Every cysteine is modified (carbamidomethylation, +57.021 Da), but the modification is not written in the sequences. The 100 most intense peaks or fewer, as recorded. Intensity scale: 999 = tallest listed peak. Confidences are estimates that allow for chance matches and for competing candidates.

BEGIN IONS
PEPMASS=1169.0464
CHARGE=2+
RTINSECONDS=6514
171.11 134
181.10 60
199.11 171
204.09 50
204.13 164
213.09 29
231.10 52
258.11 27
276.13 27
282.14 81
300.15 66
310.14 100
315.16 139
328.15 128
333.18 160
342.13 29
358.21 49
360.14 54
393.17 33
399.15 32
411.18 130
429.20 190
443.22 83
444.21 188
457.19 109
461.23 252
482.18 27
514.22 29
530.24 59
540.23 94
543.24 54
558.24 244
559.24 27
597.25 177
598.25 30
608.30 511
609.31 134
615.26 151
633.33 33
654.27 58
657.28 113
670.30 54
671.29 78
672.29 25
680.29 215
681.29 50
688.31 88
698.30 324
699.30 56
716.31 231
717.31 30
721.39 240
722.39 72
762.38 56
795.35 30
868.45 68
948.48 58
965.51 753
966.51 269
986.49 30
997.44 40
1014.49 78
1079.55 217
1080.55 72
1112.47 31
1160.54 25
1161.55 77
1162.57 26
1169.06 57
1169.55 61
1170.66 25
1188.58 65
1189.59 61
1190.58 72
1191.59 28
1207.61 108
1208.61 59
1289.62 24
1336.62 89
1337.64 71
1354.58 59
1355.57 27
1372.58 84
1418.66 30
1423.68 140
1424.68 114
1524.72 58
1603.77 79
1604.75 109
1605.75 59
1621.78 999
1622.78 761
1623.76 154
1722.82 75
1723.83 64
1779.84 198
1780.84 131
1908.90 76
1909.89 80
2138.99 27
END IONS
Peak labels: 1621.78 (y14), 1622.78 (y14 iso1), 965.51 (y8), 608.30 (y5), 698.30 (b7-H2O), 966.51 (y8 iso1), 461.23 (y4), 558.24 (b5), 721.39 (y6), 716.31 (b7), 1079.55 (y9), 1779.84 (y16), 429.20 (b4), 444.21 (y4-NH3), 597.25 (b6-H2O), 199.11 (b2), 204.13 (y2), 333.18 (y3), 615.26 (b6), 1423.68 (y12), 315.16 (y3-H2O), 171.11 (a2), 609.31 (y5 iso1), 1780.84 (y16 iso1), 411.18 (b4-H2O), 328.15 (internal-PTE), 1424.68 (y12 iso1), 657.28 (internal-PTSEQN), 457.19 (internal-PTEE), 1604.75 (y14-NH3), 1207.61 (y10), 310.14 (internal-PTE-H2O), 540.23 (b5-H2O), 688.31 (a7), 1372.58 (b13), 443.22 (y4-H2O), 282.14 (b3-H2O), 1909.89 (y17 iso1), 1603.77 (y14-H2O), 1908.90 (y17), 1722.82 (y15), 722.39 (y6 iso1), 1080.55 (y9 iso1), 1190.58 (y10-NH3), 868.45 (y7), 300.15 (b3), 1723.83 (y15 iso1), 181.10 (b2-H2O), 530.24 (a5), 1208.61 (y10 iso1), 1354.58 (b13-H2O), 1605.75 (y14-NH3 iso1), 1524.72 (y13), 948.48 (y8-NH3), 762.38 (internal-PFLFQE), 699.30 (b7-H2O iso1), 360.14 (internal-TEE), 543.24 (internal-PTSEQ), 231.10 (internal-TE), 358.21 (internal-PFL), 633.33 (internal-PFLFQ), 1112.47 (b11-H2O), 598.25 (b6-H2O iso1), 717.31 (b7 iso1), 795.35 (b8-H2O), 213.09 (internal-TE-H2O), 342.13 (internal-TEE-H2O), 1191.59 (y10-NH3 iso1), 2138.99 (y19), 258.11 (internal-EQ), 559.24 (b5 iso1), 1355.57 (b13-NH3), 276.13 (internal-FQ), 1160.54 (parent-NH3++)
Top candidate: TPTEEGTPTSEQNPFLFQEGK
ID confidence: very high, 99%
Modifications: none
Calculated mass: 2336.0808 Da
Intensity explained: 87%
Bonds covered: 17 of 20

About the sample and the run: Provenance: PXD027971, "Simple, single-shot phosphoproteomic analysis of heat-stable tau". Species in the dataset: Macaca mulatta and Rattus norvegicus. The study develops an antibody-free, single-shot LC-MS/MS method to profile phosphorylation across the whole heat-stable tau protein, first in young versus aged rat frontal cortex and then in rhesus macaque prefrontal cortex. Macaques of different ages, young (<18 years) and aged (>18 years), including an aged animal with known low tau phosphorylation, were analysed. Each sample was run as total lysate and after TiO2 phosphopeptide enrichment, using either DTT or TCEP reduction. Sample details: material: dorsolateral prefrontal cortex; time: 15.5 years of age; age group: young; extract: heat-stable fraction, total lysate (unenriched). The protease used was trypsin. MS/MS acquired on Q Exactive.